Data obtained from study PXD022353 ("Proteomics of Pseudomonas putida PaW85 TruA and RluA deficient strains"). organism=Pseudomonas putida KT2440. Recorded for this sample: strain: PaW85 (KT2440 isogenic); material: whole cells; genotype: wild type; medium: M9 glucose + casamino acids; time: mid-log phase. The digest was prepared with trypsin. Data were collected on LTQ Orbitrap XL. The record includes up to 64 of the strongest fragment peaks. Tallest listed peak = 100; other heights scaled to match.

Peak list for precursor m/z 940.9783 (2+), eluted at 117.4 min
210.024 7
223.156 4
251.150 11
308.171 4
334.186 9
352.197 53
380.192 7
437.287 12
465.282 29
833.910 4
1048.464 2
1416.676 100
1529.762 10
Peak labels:
| m/z | ion |
|---|---|
| 223.156 | HL-CO internal |
| 251.150 | HL internal |
| 334.186 | b3-H2O |
| 352.197 | b3 |
| 437.287 | a4 |
| 465.282 | b4 |
| 833.910 | y14++ |
| 1048.464 | y8 |
| 1416.676 | y12 |
| 1529.762 | y13 |
Candidate: ITHLPTGIVVEC(cam)QEER, fairly confident, 90%
PTMs: carbamidomethylation on C12
Molecular formula: C80H133N23O27S
Matched intensity: 93%
Backbone bonds with an ion: 4 of 15
Organism: Pseudomonas putida
Precursor neutral mass: 1879.942 Da